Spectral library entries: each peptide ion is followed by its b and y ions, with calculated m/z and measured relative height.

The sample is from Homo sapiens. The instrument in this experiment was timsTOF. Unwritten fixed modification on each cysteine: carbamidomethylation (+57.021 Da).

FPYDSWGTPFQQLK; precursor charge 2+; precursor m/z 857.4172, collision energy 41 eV
BEGIN PEAKS
- 245.128,62.4 b2
- 260.197,43.6 y2
- 388.255,68.4 y3
- 408.192,88.0 b3
- 516.314,38.5 y4
- 523.219,58.1 b4
- 610.251,41.9 b5
- 663.382,35.9 y5
- 760.435,100.0 y6
- 796.330,28.2 b6
- 853.352,82.9 b7
- 861.483,43.6 y7
- 918.504,72.7 y8
- 954.399,70.1 b8
- 1104.584,35.0 y9
- 1191.616,25.6 y10
- 1306.643,53.0 y11
- 1469.706,35.0 y12
END PEAKS

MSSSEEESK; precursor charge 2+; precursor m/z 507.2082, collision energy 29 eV
BEGIN PEAKS
- 234.145,36.7 y2
- 492.230,33.3 y4
- 621.273,36.7 y5
- 708.305,50.2 y6
- 795.337,47.8 y7
- 882.369,100.0 y8
END PEAKS

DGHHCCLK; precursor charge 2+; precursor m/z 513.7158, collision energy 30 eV
BEGIN PEAKS
- 310.115,64.6 b3
- 420.228,76.4 y3
- 447.173,100.0 b4
- 580.258,70.0 y4
- 607.204,77.3 b5
- 717.317,64.6 y5
- 767.235,68.2 b6
- 854.376,49.1 y6
- 880.319,9.1 b7
END PEAKS

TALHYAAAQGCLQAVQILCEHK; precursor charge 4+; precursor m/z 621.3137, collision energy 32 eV
BEGIN PEAKS
- 423.235,51.9 b4
- 492.749,18.0 b10++
- 573.245,31.6 y4
- 613.322,77.4 y10++
- 629.306,38.4 b12++
- 657.336,27.8 b6
- 686.329,100.0 y5
- 728.373,53.4 b7
- 799.410,42.8 b8
- 799.413,46.6 y6
- 927.472,43.6 y7
END PEAKS

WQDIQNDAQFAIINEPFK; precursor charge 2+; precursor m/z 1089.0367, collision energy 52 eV
BEGIN PEAKS
- 294.181,51.9 y2
- 391.234,100.0 y3
- 430.172,74.0 b3
- 520.277,77.9 y4
- 543.256,47.1 b4
- 634.320,25.0 y5
- 747.404,94.2 y6
- 785.358,84.6 b6
- 860.488,8.7 y7
- 931.525,48.1 y8
- 1078.593,25.0 y9
- 1206.652,26.9 y10
- 1277.689,21.2 y11
END PEAKS

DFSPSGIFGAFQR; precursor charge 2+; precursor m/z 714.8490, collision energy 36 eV
BEGIN PEAKS
- 263.103,28.5 b2
- 303.178,7.4 y2
- 350.135,8.4 b3
- 447.187,4.9 b4
- 450.246,7.1 y3
- 521.283,9.7 y4
- 534.219,8.5 b5
- 578.305,55.9 y5
- 591.241,19.8 b6
- 704.325,13.2 b7
- 725.373,100.0 y6
- 838.457,15.1 y7
- 851.393,8.2 b8
- 895.478,34.2 y8
- 908.415,9.5 b9
- 979.452,4.7 b10
- 982.510,31.7 y9
- 1079.563,41.3 y10
- 1166.595,14.9 y11
END PEAKS

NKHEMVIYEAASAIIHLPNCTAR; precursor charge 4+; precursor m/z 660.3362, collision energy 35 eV
BEGIN PEAKS
- 370.181,59.8 b6++
- 416.211,81.1 y7++
- 426.723,44.8 b7++
- 484.740,48.9 y8++
- 507.234,52.3 y4
- 508.255,41.9 b8++
- 509.247,33.3 b4
- 541.282,32.2 y9++
- 572.776,39.6 b9++
- 597.824,56.9 y10++
- 621.277,43.1 y5
- 633.343,55.8 y11++
- 640.287,27.6 b5
- 676.859,40.2 y12++
- 712.377,37.9 y13++
- 718.330,100.0 y6
- 739.356,36.2 b6
- 747.896,37.4 y14++
- 812.417,35.6 y15++
- 831.414,30.5 y7
- 852.440,31.6 b7
- 893.949,55.2 y16++
- 968.473,50.0 y8
- 1009.530,14.4 b18++
- 1015.503,33.3 b8
- 1352.710,13.8 y12
END PEAKS

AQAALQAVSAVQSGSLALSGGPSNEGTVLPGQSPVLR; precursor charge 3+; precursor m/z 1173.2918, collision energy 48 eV
BEGIN PEAKS
- 200.103,20.4 b2
- 342.177,21.8 b4
- 455.261,29.2 b5
- 483.790,9.4 y9++
- 484.324,13.6 y4
- 571.356,23.5 y5
- 583.320,14.5 b6
- 654.357,25.2 b7
- 676.880,24.9 y13++
- 699.415,7.6 y6
- 753.425,16.4 b8
- 756.436,8.2 y7
- 777.418,23.8 y15++
- 825.944,17.0 y16++
- 840.457,6.8 b9
- 853.489,100.0 y8
- 854.455,9.4 y17++
- 882.966,22.7 y18++
- 911.495,22.9 b10
- 966.573,15.6 y9
- 983.024,36.0 y20++
- 1010.563,13.6 b11
- 1018.542,21.8 y21++
- 1065.641,13.9 y10
- 1138.621,20.7 b12
- 1223.711,11.9 y12
- 1254.656,20.7 y26++
- 1282.675,2.5 b14
- 1352.753,19.0 y13
- 1369.707,5.1 b15
- 1383.225,19.5 y29++
- 1482.791,6.5 b16
- 1666.912,8.2 b18
END PEAKS

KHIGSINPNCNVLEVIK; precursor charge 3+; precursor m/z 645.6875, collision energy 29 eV
BEGIN PEAKS
- 561.280,68.2 b10++
- 593.318,88.8 y10++
- 601.392,62.6 y5
- 636.383,50.5 b6
- 700.460,100.0 y6
- 750.398,82.2 y13++
- 750.426,87.8 b7
- 814.503,92.5 y7
- 838.433,87.8 b15++
- 974.534,29.0 y8
- 1088.577,41.1 y9
END PEAKS

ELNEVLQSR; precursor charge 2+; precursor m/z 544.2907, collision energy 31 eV
BEGIN PEAKS
- 357.177,24.8 b3
- 390.210,26.7 y3
- 486.219,31.3 b4
- 503.294,100.0 y4
- 602.362,85.9 y5
- 731.405,27.9 y6
- 845.448,63.4 y7
END PEAKS